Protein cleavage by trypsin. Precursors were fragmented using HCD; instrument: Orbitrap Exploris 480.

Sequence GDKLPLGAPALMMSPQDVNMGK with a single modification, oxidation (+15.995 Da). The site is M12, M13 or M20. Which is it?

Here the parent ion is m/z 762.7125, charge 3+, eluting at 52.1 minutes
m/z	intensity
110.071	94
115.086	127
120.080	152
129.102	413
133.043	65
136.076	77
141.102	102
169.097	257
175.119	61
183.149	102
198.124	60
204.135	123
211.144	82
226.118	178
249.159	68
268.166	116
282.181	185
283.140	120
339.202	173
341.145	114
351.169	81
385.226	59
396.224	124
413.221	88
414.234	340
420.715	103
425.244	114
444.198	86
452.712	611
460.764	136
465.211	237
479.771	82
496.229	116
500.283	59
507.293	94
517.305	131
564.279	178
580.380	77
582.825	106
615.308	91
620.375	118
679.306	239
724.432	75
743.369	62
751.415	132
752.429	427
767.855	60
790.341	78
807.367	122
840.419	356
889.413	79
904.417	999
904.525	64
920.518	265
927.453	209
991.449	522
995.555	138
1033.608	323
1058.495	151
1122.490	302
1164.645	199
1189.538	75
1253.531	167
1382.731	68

Judged by y8^2 at 452.712, y8 at 904.417 and y9 at 991.449, the fit is to M20 and not to M13. Judged by y8^2 at 452.712, y8 at 904.417 and y9 at 991.449, the fit is to M20 and not to M12. The modification is on M20: GDKLPLGAPALMMSPQDVNM[+15.9949]GK.

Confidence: 0.99
Assigned peaks: 904.42 y8; 452.71 y8^2; 991.45 y9; 752.43 b8; 129.10 y1-18; 840.42 y8-64; 414.23 b4; 1033.61 b11; 1122.49 y10; 920.52 b10; 169.10 int. AP; 679.31 y6; 465.21 y4; 927.45 y9-64; 1164.65 b12; 282.18 int. PAL; 564.28 y5; 226.12 int. PQ; 339.20 int. PLGA; 1253.53 y11; 1058.50 y10-64; 460.76 b10^2; 517.31 b11^2; 396.22 b4-18; 204.14 y2; 807.37 y7; 283.14 b3-18; 268.17 int. PLG; 496.23 y9^2; 425.24 b9^2; 341.15 int. PQD; 582.83 b12^2; 420.72 y8-64^2; 183.15 int. LP-28; 141.10 int. AP-28; 507.29 int. PLGAPA; 615.31 y6-64; 413.22 int. PALM; 444.20 y8-17^2; 211.14 int. LP; 351.17 y3; 790.34 y7-17; 1189.54 y11-64; 724.43 a8; 743.37 y7-64; 767.86 y14^2; 198.12 int. PQ-28; 500.28 y5-64